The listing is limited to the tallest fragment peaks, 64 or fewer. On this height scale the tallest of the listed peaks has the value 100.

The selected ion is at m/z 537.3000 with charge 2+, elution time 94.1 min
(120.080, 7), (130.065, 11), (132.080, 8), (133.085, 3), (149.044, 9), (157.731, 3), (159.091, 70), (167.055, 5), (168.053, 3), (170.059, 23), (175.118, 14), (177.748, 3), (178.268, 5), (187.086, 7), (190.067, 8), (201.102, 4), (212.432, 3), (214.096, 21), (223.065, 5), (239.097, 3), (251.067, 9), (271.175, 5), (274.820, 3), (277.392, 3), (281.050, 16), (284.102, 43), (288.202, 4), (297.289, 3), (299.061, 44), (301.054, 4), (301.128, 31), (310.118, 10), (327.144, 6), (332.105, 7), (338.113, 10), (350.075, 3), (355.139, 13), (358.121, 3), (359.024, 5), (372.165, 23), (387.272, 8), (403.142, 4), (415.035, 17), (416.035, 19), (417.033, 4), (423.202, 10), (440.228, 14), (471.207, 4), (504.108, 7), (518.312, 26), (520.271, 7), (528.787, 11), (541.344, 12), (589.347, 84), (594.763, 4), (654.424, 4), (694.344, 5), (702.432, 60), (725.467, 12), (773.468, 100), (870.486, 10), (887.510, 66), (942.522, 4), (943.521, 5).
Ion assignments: 175.118 [y1 +R], 288.202 [y2 +L], 387.272 [y3 +V], 518.312 [y4 +M], 589.347 [y5 +A], 702.432 [y6 +L], 773.468 [y7 +A], 887.510 [y8 +N], 301.128 [b2 +WN], 372.165 [b3 +A], 271.175 [y2-NH3], 870.486 [y8-NH3], 284.102 [b2-NH3], 355.139 [b3-NH3], 528.787 [precursor-NH3²⁺], 159.091 [imm W]
Top hit: WNALAMVLR
Match confidence: 99%
Mods: none
Intensity explained: 60%
Backbone bonds with an ion: 8 of 8
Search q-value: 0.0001
Precursor neutral mass: 1072.585 Da
Stretches of unproven order: none

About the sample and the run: Proteins were cut into peptides with trypsin. Measured on LTQ Orbitrap (HCD).